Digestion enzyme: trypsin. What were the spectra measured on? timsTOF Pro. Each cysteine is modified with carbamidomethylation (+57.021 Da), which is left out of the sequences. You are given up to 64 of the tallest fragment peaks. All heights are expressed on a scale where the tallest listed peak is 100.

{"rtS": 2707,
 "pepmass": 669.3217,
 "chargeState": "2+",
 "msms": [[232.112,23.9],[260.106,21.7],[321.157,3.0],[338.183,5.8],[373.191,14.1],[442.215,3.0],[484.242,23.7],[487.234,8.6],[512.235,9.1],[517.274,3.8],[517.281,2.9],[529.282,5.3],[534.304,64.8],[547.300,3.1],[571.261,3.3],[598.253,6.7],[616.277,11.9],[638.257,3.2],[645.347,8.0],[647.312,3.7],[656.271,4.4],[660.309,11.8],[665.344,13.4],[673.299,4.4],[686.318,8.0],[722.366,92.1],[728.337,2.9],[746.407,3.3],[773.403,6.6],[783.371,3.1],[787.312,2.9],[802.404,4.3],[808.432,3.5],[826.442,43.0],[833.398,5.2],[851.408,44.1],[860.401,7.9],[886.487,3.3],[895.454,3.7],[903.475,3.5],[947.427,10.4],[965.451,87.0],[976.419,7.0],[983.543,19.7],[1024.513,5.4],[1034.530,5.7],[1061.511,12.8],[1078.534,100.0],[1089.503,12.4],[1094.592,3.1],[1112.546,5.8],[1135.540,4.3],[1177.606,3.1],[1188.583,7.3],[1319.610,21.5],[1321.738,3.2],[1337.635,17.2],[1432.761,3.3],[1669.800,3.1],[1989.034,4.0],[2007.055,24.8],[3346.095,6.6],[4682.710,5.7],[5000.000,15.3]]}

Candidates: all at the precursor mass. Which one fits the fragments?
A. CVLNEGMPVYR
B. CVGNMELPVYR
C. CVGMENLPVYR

(A)
Ion types: b and y; matched: 13 for A, 5 for B and 5 for C.

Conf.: 0.99
Marked peaks: 338.183: y2, 534.304: y4, 665.344: y5, 722.366: y6, 851.408: y7, 965.451: y8, 1078.534: y9, 1177.606: y10, 260.106: b2, 373.191: b3, 487.234: b4, 616.277: b5, 673.299: b6, 321.157: y2-NH3, 517.274: y4-NH3, 833.398: y7-H2O, 1061.511: y9-NH3, 656.271: b6-NH3, 787.312: b7-NH3, 232.112: a2, 660.309: precursor-H2O^2, 1337.635: precursor